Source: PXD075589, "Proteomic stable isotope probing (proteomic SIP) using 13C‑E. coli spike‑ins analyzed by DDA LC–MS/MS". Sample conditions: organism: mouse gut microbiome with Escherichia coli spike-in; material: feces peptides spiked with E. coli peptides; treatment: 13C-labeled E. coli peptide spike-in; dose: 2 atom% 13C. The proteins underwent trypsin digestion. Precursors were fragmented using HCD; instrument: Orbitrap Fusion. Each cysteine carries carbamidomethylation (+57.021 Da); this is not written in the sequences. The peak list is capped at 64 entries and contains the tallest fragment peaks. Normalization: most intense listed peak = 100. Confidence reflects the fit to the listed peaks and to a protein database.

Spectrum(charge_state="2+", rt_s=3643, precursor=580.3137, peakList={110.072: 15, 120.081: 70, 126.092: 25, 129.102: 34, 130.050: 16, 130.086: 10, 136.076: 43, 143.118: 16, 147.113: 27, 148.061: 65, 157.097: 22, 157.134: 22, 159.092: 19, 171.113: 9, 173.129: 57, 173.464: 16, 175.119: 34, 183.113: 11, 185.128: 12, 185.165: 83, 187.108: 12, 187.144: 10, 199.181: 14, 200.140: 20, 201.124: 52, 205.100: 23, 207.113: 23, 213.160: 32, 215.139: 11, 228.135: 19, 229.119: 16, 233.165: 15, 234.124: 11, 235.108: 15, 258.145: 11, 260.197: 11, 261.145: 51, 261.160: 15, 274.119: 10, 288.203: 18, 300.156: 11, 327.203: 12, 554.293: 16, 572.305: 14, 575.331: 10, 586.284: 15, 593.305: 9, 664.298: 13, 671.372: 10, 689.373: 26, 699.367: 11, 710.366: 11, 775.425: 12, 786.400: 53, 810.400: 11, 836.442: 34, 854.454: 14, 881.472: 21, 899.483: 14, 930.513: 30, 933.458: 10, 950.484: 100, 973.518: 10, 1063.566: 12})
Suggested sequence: TVGAGSVVDIIE
Confidence in the match: 99%
Modified residues: none | Formula: C50H86N12O19 | Matched intensity: 28% | Neutral mass: 1158.613 Da | Order not shown by the fragments: T1-V2, A4-V7
Peak annotations: 130.050: y1-H2O, 148.061: y1, 173.129: a2, 183.113: b2-H2O, 201.124: b2, 228.135: internal-VGA, 258.145: b3, 261.145: y2, 554.293: b7-H2O, 572.305: b7, 671.372: b8, 786.400: b9, 881.472: b10-H2O, 899.483: b10